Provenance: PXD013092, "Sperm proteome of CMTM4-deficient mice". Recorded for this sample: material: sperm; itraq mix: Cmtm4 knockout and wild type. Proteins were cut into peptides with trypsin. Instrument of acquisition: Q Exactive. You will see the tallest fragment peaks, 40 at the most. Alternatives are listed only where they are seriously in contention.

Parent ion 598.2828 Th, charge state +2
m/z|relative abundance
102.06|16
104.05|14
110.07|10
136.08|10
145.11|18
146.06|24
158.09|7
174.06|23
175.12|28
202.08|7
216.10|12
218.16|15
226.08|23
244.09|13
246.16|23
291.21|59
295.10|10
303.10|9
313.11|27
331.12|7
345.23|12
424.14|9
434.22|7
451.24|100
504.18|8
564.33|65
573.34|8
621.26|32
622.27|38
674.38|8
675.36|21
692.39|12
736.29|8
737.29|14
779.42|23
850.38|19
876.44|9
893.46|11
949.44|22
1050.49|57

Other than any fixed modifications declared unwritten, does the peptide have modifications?
Yes. To be listed: acetylation on the N-terminus, carbamidomethylation on C7 and an iTRAQ 4-plex tag on K8.

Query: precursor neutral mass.
The neutral mass is 1194.551 Da, from (m/z − 1.00728) × 2.

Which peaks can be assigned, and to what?
y1 +K(+144.10) = 291.21; y2 +C(+57.02) = 451.24; y3 +L = 564.33; y4 +Q = 692.39; y5 +S = 779.42; y6 +N = 893.46; b1 +(+42.01)-M = 174.06; b2 +E = 303.10; b4 +NS = 504.18; y2-NH3 = 434.22; y4-H2O = 674.38; y4-NH3 = 675.36; y6-NH3 = 876.44; a1 = 146.06; int NS = 202.08; int SQ = 216.10; int EN-H2O = 226.08; int EN = 244.09; int ENS-H2O = 313.11; int ENS = 331.12; E immonium = 102.06; M immonium = 104.05; cleaved tag = 145.11

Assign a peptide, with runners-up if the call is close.
(+42.01)-MENSQLC(+57.02)K(+144.10) [very high, 99%]